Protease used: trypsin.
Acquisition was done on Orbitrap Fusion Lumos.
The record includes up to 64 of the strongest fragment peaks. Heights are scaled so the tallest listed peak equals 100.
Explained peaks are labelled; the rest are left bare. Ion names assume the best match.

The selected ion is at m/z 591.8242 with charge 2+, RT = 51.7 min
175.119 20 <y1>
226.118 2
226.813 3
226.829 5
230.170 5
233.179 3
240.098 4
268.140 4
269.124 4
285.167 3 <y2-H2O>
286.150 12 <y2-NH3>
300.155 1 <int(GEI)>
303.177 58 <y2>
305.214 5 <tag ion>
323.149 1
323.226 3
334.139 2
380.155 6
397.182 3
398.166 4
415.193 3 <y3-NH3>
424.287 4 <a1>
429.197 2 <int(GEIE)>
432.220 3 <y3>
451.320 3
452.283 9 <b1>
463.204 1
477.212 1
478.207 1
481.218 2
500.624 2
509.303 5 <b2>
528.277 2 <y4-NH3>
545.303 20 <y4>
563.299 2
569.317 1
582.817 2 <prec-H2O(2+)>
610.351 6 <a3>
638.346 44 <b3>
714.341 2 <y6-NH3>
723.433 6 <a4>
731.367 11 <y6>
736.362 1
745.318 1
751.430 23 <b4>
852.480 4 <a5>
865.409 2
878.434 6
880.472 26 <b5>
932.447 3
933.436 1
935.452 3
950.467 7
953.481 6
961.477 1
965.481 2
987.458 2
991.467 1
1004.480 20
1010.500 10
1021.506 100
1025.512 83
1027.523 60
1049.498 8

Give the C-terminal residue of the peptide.
Arginine, R.

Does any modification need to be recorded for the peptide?
Yes. Reportable: a TMTpro tag on the N-terminus.

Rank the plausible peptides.
(tmtpro)-FGEIEQR
Match confidence: almost certain

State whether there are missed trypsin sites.
None were missed.

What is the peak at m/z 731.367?
Peak at m/z 731.367, assigned y6: the last 6 residues (GEIEQR), charge 1+.

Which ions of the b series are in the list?
b1, b2, b3, b4 and b5.

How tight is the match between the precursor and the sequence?
Theory gives m/z 591.8255; the error is then -2.3 ppm.